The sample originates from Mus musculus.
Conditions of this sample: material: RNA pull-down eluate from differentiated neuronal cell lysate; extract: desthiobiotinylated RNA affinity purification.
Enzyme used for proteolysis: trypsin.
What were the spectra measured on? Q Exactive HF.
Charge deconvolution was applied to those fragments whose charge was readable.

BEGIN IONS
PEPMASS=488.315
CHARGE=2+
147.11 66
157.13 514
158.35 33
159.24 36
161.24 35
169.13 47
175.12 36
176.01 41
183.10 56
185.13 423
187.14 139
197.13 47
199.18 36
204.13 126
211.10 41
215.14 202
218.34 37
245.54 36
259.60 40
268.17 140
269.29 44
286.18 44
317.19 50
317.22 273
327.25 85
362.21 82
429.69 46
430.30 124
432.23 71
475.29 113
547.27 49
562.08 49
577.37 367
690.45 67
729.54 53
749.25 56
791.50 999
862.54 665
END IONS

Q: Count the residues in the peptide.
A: Its length is 9 residues.

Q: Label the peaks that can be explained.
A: y1 (147.11) | y2 (204.13) | y3 (317.22) | y4 (430.30) | y5 (577.37) | y6 (690.45) | y7 (791.50) | y8 (862.54) | b2 (185.13) | b3 (286.18) | b3-H2O (268.17) | a2 (157.13) | int(TL-CO) (187.14) | int(TL-H2O) (197.13) | int(TL) (215.14) | int(TLF) (362.21) | int(TLFL) (475.29)

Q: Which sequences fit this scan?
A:
1. IATLFLLGK, high

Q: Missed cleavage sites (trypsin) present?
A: There are none.

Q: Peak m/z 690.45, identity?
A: The peak at m/z 690.45 is assigned to y6, which represents the last 6 residues (LFLLGK), charge 1+.

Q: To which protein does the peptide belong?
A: Beta-1,3-galactosyltransferase 1 (B3galt1, O54904), residues 112 to 120.